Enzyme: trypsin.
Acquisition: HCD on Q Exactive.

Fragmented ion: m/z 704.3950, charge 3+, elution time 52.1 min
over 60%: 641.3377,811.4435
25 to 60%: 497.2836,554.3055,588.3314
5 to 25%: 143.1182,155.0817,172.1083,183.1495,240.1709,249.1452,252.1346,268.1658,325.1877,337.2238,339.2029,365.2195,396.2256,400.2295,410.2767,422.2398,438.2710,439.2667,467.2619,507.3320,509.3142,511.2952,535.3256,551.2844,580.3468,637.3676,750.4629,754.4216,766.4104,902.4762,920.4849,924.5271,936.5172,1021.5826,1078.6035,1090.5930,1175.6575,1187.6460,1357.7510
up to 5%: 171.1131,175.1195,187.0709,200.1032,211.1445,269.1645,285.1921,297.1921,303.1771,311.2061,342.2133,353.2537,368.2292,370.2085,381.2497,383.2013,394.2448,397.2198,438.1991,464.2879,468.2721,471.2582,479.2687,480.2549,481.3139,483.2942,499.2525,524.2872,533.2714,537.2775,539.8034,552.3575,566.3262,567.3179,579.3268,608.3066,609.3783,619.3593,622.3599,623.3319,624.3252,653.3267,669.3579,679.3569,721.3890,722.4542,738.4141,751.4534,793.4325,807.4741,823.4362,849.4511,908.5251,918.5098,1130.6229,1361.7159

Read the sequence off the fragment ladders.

In neutral form, the 3+ precursor at m/z 704.3950 has a mass of 2110.163 Da.

y fragments, read from the C-terminus, starting with one water and one proton (19.018):
y1 175.1195: +156.1017 = R
y ion 303.1771: +128.0576 = possibly Q, or A + G (order not shown)
y ion 400.2295: +97.0524 = P
y ion 497.2836: +97.0541 = P
y ion 554.3055: +57.0219 = G
y ion 641.3377: +87.0322 = S
y ion 754.4216: +113.0839 = L/I
y ion 811.4435: +57.0219 = G
y ion 924.5271: +113.0836 = L/I
y ion 1021.5826: +97.0555 = P
y ion 1078.6035: +57.0209 = G
y ion 1175.6575: +97.0540 = P
y ion 1361.7159: +186.0584 = possibly A + D, or E + G (order not shown)
MH+ minus the last y ion: 749.45 = an unresolved gap

b ions in order from the N-terminus, measured from a proton (1.007):
b2 171.1131: +170.1058 = possibly A + V, or G + L/I (order not shown)
b3 268.1658: +97.0527 = P
b4 325.1877: +57.0219 = G
b5 438.2710: +113.0833 = L/I
b6 509.3142: +71.0432 = A
b7 566.3262: +57.0120 = G
b8 637.3676: +71.0414 = A
b10 807.4741: +170.1065 = possibly A + V, or G + L/I (order not shown)
b11 936.5172: +129.0431 = E
b13 1090.5930: +154.0758 = possibly G + P (order not shown)
b14 1187.6460: +97.0530 = P
b16 1357.7510: +170.1050 = possibly A + V, or G + L/I (order not shown)

Joining the ladders at b 637.3676 and y 1361.7159: 113.09 = L/I
Joining the ladders at b 807.4741 and y 1361.7159: 57.01 = G

What the steps support is {170.1058}PGLAGALGEPGPLGLSGPP{128.0576}R; they leave the rest open. Leu and Ile weigh the same, so both are written L.

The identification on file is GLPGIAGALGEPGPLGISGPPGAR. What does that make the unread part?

170.1058: GL, 170.106 by calculation
128.0576: GA, 128.059 by calculation
Calculated mass 2110.153 Da; observed 2110.163 Da.

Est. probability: 99%
Labelled peaks: 143.1182 a(2), 155.0817 int. PG, 171.1131 b(2), 175.1195 y(1), 183.1495 int. LP-CO, 187.0709 int. GE, 200.1032 int. AGA, 211.1445 int. LP, 240.1709 a(3), 249.1452 y(5)++, 252.1346 int. PGP, 268.1658 b(3), 297.1921 a(4), 303.1771 y(3), 325.1877 b(4), 339.2029 int. PGIA, 365.2195 int. PGPL, 381.2497 int. LPGI, 383.2013 y(4)-NH3, 396.2256 int. PGIAG, 397.2198 y(9)-H2O++, 400.2295 y(4), 410.2767 a(5), 422.2398 int. PGPLG, 438.2710 b(5), 467.2619 int. PGIAGA, 480.2549 y(5)-NH3, 481.3139 a(6), 497.2836 y(5), 509.3142 b(6), 511.2952 y(11)++, 535.3256 int. PGPLGI, 537.2775 y(6)-NH3, 539.8034 y(12)++, 554.3055 y(6), 566.3262 b(7), 579.3268 y(13)-H2O++, 588.3314 y(13)++, 619.3593 b(8)-H2O, 623.3319 y(7)-H2O, 637.3676 b(8), 641.3377 y(7), 754.4216 y(8), 793.4325 y(9)-H2O, 807.4741 b(10), 811.4435 y(9), 908.5251 a(11), 918.5098 b(11)-H2O, 924.5271 y(10), 936.5172 b(11), 1021.5826 y(11), 1078.6035 y(12), 1090.5930 b(13), 1175.6575 y(13), 1187.6460 b(14), 1357.7510 b(16), 1361.7159 y(15)